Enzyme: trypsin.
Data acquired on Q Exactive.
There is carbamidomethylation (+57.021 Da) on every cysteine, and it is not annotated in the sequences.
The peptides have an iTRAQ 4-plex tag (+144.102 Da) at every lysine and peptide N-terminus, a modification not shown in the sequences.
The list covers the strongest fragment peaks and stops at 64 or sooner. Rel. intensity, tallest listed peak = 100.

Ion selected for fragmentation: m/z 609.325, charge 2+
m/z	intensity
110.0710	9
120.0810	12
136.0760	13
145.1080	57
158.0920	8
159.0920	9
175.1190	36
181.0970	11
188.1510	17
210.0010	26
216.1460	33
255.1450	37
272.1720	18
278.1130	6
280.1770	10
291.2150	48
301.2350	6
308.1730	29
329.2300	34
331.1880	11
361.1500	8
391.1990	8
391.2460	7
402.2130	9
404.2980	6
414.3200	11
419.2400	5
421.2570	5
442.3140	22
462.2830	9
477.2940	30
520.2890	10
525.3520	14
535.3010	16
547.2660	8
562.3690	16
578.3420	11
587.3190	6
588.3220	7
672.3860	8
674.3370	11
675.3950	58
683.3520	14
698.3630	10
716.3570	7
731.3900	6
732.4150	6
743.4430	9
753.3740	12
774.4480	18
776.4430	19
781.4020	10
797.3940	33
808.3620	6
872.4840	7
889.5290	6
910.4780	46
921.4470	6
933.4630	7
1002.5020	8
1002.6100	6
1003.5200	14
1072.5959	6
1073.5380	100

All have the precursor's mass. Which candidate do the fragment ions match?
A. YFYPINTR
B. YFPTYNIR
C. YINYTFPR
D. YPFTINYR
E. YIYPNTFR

C fits best. Matched b and y ions: 3 for A, 3 for B, 11 for C, 3 for D and 5 for E.

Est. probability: 0.99
Annotation: 120.0810 -> immonium F | 136.0760 -> immonium Y | 145.1080 -> cleaved tag | 158.0920 -> y1-NH3 | 175.1190 -> y1 | 255.1450 -> y2-NH3 | 272.1720 -> y2 | 280.1770 -> a1 | 308.1730 -> b1 | 391.1990 -> INY internal | 402.2130 -> y3-NH3 | 419.2400 -> y3 | 421.2570 -> b2 | 520.2890 -> y4 | 535.3010 -> b3 | 683.3520 -> y5 | 698.3630 -> b4 | 781.4020 -> b5-H2O | 797.3940 -> y6 | 910.4780 -> y7